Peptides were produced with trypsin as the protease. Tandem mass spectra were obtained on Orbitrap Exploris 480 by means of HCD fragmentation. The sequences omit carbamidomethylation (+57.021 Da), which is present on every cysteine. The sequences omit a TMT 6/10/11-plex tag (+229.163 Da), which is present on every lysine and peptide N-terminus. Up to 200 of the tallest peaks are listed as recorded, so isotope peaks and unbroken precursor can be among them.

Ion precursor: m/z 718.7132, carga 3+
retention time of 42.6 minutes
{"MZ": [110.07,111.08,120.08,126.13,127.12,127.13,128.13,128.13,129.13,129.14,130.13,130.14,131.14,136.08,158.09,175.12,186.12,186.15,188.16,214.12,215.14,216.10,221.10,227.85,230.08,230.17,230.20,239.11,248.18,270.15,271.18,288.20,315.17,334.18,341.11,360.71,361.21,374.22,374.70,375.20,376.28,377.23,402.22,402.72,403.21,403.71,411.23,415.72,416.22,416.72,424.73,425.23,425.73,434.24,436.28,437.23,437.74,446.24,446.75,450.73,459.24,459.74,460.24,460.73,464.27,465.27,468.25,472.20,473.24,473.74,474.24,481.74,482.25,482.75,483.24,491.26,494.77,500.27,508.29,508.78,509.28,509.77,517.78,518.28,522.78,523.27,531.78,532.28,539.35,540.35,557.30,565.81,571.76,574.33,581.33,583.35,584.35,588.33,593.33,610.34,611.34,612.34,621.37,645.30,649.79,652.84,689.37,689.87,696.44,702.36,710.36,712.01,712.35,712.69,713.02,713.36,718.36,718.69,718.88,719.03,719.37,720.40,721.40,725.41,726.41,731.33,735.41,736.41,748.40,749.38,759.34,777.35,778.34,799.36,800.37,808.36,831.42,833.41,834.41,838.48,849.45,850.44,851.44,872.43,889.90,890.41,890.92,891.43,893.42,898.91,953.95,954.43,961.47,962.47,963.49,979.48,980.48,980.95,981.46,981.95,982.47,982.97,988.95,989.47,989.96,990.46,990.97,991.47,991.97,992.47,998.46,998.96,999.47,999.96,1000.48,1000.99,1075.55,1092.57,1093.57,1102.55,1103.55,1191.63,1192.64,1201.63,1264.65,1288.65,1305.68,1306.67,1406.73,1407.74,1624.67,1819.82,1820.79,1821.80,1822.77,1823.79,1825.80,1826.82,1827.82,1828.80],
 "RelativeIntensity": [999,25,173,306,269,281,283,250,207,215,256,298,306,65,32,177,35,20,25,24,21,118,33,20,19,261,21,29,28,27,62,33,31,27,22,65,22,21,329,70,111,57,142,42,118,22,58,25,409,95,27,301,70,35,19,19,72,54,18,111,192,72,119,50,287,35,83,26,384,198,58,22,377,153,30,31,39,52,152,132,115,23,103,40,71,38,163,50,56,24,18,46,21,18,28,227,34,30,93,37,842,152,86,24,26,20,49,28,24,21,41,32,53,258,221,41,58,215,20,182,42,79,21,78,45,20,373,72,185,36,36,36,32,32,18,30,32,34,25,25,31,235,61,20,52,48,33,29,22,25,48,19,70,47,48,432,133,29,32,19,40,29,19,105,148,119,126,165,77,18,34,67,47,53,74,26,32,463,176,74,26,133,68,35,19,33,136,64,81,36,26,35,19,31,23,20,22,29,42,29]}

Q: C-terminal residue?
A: Arginine (R).

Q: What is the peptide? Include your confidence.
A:
  FSFHTNVLEDNIGYLR (99%)

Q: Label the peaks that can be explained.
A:
m/z 175.12: y1
m/z 288.20: y2
m/z 508.29: y4
m/z 621.37: y5
m/z 735.41: y6
m/z 850.44: y7
m/z 979.48: y8
m/z 1092.57: y9
m/z 1191.63: y10
m/z 1305.68: y11
m/z 1406.73: y12
m/z 464.27: b2
m/z 611.34: b3
m/z 748.40: b4
m/z 374.70: b4++
m/z 849.45: b5
m/z 425.23: b5++
m/z 963.49: b6
m/z 482.25: b6++
m/z 531.78: b7++
m/z 588.33: b8++
m/z 652.84: b9++
m/z 710.36: b10++
m/z 158.09: y1-NH3
m/z 271.18: y2-NH3
m/z 434.24: y3-NH3
m/z 491.26: y4-NH3
m/z 833.41: y7-NH3
m/z 961.47: y8-H2O
m/z 1075.55: y9-NH3
m/z 1288.65: y11-NH3
m/z 593.33: b3-H2O
m/z 416.22: b5-H2O++
m/z 473.24: b6-H2O++
m/z 522.78: b7-H2O++
m/z 436.28: a2
m/z 583.35: a3
m/z 720.40: a4
m/z 186.12: int(NV-CO)
m/z 214.12: int(NV)
m/z 216.10: int(TN)
m/z 230.08: int(DN)
m/z 239.11: int(HT)
m/z 315.17: int(TNV)
m/z 334.18: int(IGY)
m/z 472.20: int(LEDN)
m/z 110.07: Imm-H
m/z 120.08: Imm-F
m/z 136.08: Imm-Y
m/z 230.17: intact tag
m/z 126.13: tag reporter
m/z 127.12: tag reporter
m/z 127.13: tag reporter
m/z 128.13: tag reporter
m/z 128.13: tag reporter
m/z 129.13: tag reporter
m/z 129.14: tag reporter
m/z 130.13: tag reporter
m/z 130.14: tag reporter
m/z 131.14: tag reporter
m/z 111.08: Imm-H isotope
m/z 375.20: b4++ isotope
m/z 416.72: b5-H2O++ isotope
m/z 425.73: b5++ isotope
m/z 465.27: b2 isotope
m/z 482.75: b6++ isotope
m/z 523.27: b7-H2O++ isotope
m/z 532.28: b7++ isotope
m/z 584.35: a3 isotope
m/z 612.34: b3 isotope
m/z 721.40: a4 isotope
m/z 736.41: y6 isotope
m/z 834.41: y7-NH3 isotope
m/z 851.44: y7 isotope
m/z 962.47: y8-H2O isotope
m/z 980.48: y8 isotope
m/z 1093.57: y9 isotope
m/z 1192.64: y10 isotope
m/z 1407.74: y12 isotope

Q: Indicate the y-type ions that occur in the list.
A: y1, y2, y4, y5, y6, y7, y8, y9, y10, y11 and y12.